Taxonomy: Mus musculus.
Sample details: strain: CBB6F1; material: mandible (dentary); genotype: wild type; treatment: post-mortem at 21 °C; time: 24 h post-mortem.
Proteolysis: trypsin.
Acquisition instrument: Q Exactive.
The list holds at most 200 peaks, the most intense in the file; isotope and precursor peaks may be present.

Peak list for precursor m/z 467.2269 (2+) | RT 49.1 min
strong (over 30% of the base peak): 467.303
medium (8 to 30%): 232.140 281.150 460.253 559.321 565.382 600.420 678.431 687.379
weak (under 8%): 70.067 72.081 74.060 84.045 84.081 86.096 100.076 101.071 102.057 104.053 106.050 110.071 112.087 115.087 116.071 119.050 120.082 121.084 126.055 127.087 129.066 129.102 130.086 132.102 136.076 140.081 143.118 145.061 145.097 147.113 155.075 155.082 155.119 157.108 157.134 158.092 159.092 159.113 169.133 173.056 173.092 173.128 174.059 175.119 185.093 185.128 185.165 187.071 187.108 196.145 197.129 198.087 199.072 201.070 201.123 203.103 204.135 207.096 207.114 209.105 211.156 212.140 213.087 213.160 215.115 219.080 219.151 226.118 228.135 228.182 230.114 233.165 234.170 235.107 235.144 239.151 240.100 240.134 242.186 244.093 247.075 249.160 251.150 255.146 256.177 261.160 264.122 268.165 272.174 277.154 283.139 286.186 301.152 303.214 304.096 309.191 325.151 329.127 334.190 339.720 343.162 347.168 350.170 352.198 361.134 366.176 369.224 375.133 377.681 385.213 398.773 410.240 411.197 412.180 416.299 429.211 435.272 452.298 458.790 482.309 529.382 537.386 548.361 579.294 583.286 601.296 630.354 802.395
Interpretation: MDGAVLDGR
Certainty: 0.99
Modifications: none | Formula: C37H64N12O14S | Monoisotopic mass: 932.4386 Da | Precursor mass error: +0.7 ppm | Backbone bonds with an ion: 7 of 8 | Organism: Mus musculus | Neutral mass: 932.439 Da | Order not fixed by the main ion series: M1-D2
Fragment ions: y7 = 687.379, y5 = 559.321, y4 = 460.253, y2 = 232.140, y1 = 175.119, b3 = 304.096, immonium L/I = 86.096, b2 = 247.075, immonium M = 104.053, y3 = 347.168, int. DGA = 244.093, a2 = 219.080, immonium V = 72.081, y1-H2O = 157.108, y6 = 630.354, y1-NH3 = 158.092, int. DGAV = 343.162, b4 = 375.133, int. GAV = 228.135, immonium R-NH3 = 112.087, y2-NH3 = 215.115